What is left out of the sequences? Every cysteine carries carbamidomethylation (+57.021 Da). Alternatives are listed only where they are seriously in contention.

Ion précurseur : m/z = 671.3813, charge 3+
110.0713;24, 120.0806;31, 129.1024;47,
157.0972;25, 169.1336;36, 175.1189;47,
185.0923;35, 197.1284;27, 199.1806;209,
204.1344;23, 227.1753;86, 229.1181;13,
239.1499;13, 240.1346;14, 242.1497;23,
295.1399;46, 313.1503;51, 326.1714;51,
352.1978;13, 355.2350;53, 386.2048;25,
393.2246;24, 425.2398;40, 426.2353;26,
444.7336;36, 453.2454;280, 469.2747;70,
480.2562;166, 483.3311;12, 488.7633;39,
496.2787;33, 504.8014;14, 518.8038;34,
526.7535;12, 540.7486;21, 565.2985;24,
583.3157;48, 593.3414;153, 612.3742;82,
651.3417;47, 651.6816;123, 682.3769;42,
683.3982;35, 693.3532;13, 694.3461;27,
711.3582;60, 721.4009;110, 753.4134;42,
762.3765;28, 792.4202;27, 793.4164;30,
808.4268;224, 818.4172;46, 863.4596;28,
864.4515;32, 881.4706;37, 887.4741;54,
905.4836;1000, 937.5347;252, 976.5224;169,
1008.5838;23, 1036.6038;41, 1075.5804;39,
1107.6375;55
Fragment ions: 175.1189 (y1), 393.2246 (y3), 480.2562 (y4), 593.3414 (y5), 721.4009 (y6), 808.4268 (y7), 905.4836 (y8), 453.2454 (y8++), 976.5224 (y9), 488.7633 (y9++), 1075.5804 (y10), 227.1753 (b2), 355.2350 (b3), 483.3311 (b4), 612.3742 (b5), 937.5347 (b8), 469.2747 (b8++), 1036.6038 (b9), 518.8038 (b9++), 1107.6375 (b10), 352.1978 (y6-H2O++), 887.4741 (y8-H2O), 444.7336 (y8-NH3++), 199.1806 (a2), 157.0972 (int. PS-CO), 169.1336 (int. PV-CO), 185.0923 (int. PS), 197.1284 (int. PV), 229.1181 (int. VE), 242.1497 (int. IQ), 295.1399 (int. PSQ-H2O), 313.1503 (int. PSQ), 326.1714 (int. EPV), 386.2048 (int. QKE), 425.2398 (int. PVEV), 426.2353 (int. PSQL), 496.2787 (int. PVEVA), 120.0806 (immonium F)
Leading candidate: IIQKEPVEVAPSQLSAFR
Confidence in the match: 0.90
PTMs: none | Chemical formula: C91H150N24O27 | Theoretical neutral mass: 2011.1102 Da | Mass error: +5.9 ppm | Bonds covered: 13 of 17 | Protein match: Carbonic anhydrase 5A, mitochondrial (CA5A, P35218) | Position in protein: 246-263 | Protein's organism: Homo sapiens

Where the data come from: Organism: Homo sapiens. Method used for fragmentation: HCD.